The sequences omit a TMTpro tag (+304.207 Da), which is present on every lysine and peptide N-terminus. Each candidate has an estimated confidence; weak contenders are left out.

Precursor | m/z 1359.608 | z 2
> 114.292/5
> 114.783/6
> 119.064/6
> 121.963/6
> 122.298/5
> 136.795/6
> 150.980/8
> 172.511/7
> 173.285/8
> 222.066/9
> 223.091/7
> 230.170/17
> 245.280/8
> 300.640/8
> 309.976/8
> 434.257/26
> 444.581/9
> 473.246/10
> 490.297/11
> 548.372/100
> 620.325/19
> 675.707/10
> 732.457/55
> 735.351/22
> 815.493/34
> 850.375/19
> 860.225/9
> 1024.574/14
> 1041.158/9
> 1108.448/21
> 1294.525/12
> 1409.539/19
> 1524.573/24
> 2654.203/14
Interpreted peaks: {"y2": 548.372, "y4": 732.457, "b1": 434.257, "b3": 620.325, "b4": 735.351, "b5": 850.375, "b7": 1108.448, "b9": 1294.525, "b10": 1409.539, "b11": 1524.573, "y5-CH4SO": 815.493}
Ranked matches:
#1 EADDDEEADDDVSEM[+15.9949]PSPK [99%]
PTMs: oxidation on M15 | Formula: C98[13C]14H174N22[15N]4O49S | Cleavages seen: 10 of 18 | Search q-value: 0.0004 | Protein: DNA (cytosine-5)-methyltransferase 1 (Dnmt1, P13864) | Species: Mus musculus

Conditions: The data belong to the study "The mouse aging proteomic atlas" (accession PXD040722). The analysed material came from Mus musculus. Sample conditions: strain: C57BL/6J; genotype: wild type; mixed in run: ages 6, 15, 24 and 30 months. The digest was prepared with trypsin. Measurements were performed with Orbitrap Fusion Lumos as the instrument.